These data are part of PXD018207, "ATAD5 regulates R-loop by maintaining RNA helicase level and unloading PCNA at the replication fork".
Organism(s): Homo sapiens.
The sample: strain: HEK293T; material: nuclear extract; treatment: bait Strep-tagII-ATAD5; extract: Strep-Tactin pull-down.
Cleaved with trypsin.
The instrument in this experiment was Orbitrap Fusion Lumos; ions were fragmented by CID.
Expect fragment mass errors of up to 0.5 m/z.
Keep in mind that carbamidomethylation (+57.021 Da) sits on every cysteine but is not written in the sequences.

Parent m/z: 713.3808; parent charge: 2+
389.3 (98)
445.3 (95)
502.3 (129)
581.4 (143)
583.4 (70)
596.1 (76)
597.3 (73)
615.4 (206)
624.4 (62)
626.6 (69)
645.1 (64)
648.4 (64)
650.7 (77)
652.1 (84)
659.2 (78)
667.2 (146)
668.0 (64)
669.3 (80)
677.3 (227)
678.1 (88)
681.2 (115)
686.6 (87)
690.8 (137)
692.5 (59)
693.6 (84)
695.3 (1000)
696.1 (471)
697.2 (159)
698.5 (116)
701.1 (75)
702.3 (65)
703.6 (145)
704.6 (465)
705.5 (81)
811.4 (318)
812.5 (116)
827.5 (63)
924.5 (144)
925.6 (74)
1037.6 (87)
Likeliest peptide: FIQLLTEFQMR
Probability: 99%
Modified residues: none
Chemical formula: C66H104N16O17S
Monoisotopic mass: 1424.7486 Da
Precursor error: -1.1 ppm
Share of listed intensity explained: 35%
Cleavages seen: 5 of 10
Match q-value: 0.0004
Species: Homo sapiens
Assigned peaks: 389.3 is b3; 502.3 is b4; 581.4 is y4; 583.4 is y9^2; 615.4 is b5; 698.5 is b6-H2O; 704.6 is precursor-H2O^2; 811.4 is y6; 812.5 is y6+i; 827.5 is b7-H2O; 924.5 is y7; 925.6 is y7+i; 1037.6 is y8